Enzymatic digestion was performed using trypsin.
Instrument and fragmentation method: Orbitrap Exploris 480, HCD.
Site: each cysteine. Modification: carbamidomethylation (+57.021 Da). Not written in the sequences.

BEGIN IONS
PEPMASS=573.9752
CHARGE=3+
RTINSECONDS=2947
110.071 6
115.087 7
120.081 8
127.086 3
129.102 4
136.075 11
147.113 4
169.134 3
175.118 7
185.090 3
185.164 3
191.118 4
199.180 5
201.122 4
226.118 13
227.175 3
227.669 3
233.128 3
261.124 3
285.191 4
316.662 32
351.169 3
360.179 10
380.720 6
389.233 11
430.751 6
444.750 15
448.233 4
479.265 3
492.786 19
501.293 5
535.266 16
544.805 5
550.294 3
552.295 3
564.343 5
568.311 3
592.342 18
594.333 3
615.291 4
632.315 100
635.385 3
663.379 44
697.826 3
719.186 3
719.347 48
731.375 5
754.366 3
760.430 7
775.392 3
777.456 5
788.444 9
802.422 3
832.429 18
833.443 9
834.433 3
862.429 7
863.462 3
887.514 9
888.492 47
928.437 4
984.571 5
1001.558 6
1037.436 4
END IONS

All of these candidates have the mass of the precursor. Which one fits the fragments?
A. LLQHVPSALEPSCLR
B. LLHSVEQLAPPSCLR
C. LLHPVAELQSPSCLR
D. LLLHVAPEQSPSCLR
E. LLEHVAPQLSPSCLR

E = LLEHVAPQLSPSCLR.

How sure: 0.99
Ions assigned: 175.12: y1, 448.23: y3, 535.27: y4, 632.32: y5, 316.66: y5 2+, 719.35: y6, 360.18: y6 2+, 832.43: y7, 227.18: b2, 592.34: b5, 663.38: b6, 760.43: b7, 380.72: b7 2+, 888.49: b8, 444.75: b8 2+, 501.29: b9 2+, 544.81: b10 2+, 615.29: y5-NH3, 351.17: y6-H2O 2+, 199.18: a2, 635.39: a6, 185.09: internal SP, 201.12: internal LS, 226.12: internal PQ, 110.07: immonium H